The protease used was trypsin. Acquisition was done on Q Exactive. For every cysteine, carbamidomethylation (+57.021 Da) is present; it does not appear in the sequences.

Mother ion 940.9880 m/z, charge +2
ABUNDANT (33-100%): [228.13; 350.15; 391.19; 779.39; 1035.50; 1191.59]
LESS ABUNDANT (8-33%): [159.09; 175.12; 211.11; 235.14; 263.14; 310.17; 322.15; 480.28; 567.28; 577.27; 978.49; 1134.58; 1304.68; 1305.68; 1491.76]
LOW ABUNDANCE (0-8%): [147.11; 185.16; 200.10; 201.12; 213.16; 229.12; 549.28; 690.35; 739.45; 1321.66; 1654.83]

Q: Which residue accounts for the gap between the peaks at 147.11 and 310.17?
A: The separation is 163.06, consistent with tyrosine (Y) at residue mass 163.06.

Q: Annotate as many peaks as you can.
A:
m/z 147.11: y(1)
m/z 310.17: y(2)
m/z 480.28: y(4)
m/z 779.39: y(7)
m/z 978.49: y(9)
m/z 1035.50: y(10)
m/z 1134.58: y(11)
m/z 1191.59: y(12)
m/z 1304.68: y(13)
m/z 228.13: b(2)
m/z 391.19: b(3)
m/z 577.27: b(4)
m/z 690.35: b(5)
m/z 211.11: b(2)-NH3
m/z 549.28: a(4)
m/z 200.10: int AQ
m/z 235.14: int VY-CO
m/z 263.14: int VY
m/z 322.15: int YW-CO
m/z 350.15: int YW
m/z 159.09: imm W
m/z 1305.68: y(13) M+1

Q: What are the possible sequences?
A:
- VQYWLGVGAQPSDAVYK, 0.90

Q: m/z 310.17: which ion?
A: The peak at m/z 310.17 belongs to y(2), i.e. the last 2 residues (YK), charge 1+.

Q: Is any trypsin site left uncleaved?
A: None present.

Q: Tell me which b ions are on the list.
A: b2, b3, b4 and b5.